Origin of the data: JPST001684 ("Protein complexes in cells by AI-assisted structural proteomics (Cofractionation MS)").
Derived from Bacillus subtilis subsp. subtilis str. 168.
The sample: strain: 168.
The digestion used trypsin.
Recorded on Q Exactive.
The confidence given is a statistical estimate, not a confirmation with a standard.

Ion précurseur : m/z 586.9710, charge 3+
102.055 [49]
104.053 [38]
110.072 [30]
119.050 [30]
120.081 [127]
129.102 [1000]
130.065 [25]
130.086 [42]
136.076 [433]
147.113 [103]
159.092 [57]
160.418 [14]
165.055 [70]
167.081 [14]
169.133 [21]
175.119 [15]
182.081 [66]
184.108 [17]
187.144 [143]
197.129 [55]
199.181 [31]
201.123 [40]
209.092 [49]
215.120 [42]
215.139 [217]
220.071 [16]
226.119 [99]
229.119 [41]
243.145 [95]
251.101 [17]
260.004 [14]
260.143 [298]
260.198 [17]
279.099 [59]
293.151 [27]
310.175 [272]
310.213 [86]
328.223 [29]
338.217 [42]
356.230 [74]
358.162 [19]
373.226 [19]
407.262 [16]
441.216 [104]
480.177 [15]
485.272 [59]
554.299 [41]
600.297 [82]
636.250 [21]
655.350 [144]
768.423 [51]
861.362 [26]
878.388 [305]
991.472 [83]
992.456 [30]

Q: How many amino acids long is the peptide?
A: Residues: 14.

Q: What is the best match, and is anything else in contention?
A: NKLEDYDILTLMKY [0.99]

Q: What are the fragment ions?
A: 136.076 -> Y immonium, 878.388 -> b7+, 260.143 -> int(MK), 310.175 -> y2+, 215.139 -> int(LT), 655.350 -> y5+, 187.144 -> int(LT-CO), 441.216 -> y3+, 226.119 -> b2-NH3+, 243.145 -> b2+, 310.213 -> int(ILT-H2O), 991.472 -> b8+, 600.297 -> b5+, 356.230 -> b3+, 182.081 -> y1+, 279.099 -> int(DY), 485.272 -> b4+, 197.129 -> int(LT-H2O), 768.423 -> y6+, 102.055 -> E immonium, 338.217 -> b3-H2O+, 229.119 -> int(DI), 554.299 -> y4+, 201.123 -> int(DI-CO), 104.053 -> M immonium, 328.223 -> int(ILT), 293.151 -> y2-NH3+, 861.362 -> b7-NH3+, 358.162 -> int(LED), 373.226 -> int(LMK), 251.101 -> int(DY-CO)

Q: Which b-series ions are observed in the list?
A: b2, b3, b4, b5, b7 and b8.

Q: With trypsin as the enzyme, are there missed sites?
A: Missed cleavage count: 2; located after K2 and K13.

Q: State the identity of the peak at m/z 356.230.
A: The annotation at m/z 356.230 is b3+, which stands for the first 3 residues (NKL), charge 1+.